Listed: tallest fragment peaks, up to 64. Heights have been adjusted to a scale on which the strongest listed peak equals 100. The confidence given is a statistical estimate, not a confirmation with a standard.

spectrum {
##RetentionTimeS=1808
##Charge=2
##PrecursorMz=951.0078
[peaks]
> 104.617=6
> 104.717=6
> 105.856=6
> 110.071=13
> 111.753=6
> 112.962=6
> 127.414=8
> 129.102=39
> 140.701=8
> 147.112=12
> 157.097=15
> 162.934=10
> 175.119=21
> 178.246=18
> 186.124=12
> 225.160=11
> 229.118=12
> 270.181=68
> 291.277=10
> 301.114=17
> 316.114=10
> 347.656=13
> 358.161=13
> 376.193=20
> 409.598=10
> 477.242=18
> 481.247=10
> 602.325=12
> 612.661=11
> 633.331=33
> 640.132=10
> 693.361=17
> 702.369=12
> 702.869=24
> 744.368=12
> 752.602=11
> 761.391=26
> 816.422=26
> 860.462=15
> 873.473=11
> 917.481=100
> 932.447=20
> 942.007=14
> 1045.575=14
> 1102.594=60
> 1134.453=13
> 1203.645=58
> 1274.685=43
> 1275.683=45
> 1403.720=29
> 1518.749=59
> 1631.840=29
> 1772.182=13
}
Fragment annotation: a2 (129.102) | b2 (157.097) | y1 (175.119) | internal GK (186.124) | internal ID (229.118) | b3 (270.181) | internal DEA (316.114) | internal IDE (358.161) | y3 (376.193) | y4 (477.242) | y12^2 (602.325) | y6 (633.331) | y14-H2O^2 (693.361) | y14^2 (702.369) | y7-NH3 (744.368) | y7 (761.391) | y16^2 (816.422) | y8 (860.462) | y9 (917.481) | precursor-H2O^2 (942.007) | y10 (1045.575) | y11 (1102.594) | y12 (1203.645) | y13 (1274.685) | y13 13C (1275.683) | y14 (1403.720) | y15 (1518.749) | y16 (1631.840)
First choice: GVIIDEATGKGVQGVTSNR
Probability: 99%
Competing matches: none found
Chemical formula: C79H137N25O29 | Explained intensity: 75% | Bond coverage: 15 of 18 | Measured neutral mass: 1900.001 Da

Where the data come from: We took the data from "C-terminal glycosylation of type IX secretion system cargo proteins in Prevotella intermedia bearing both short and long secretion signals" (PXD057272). The sample material stems from Prevotella intermedia ATCC 25611 = DSM 20706. Protease for the digest: trypsin. Instrument = Orbitrap Fusion Lumos.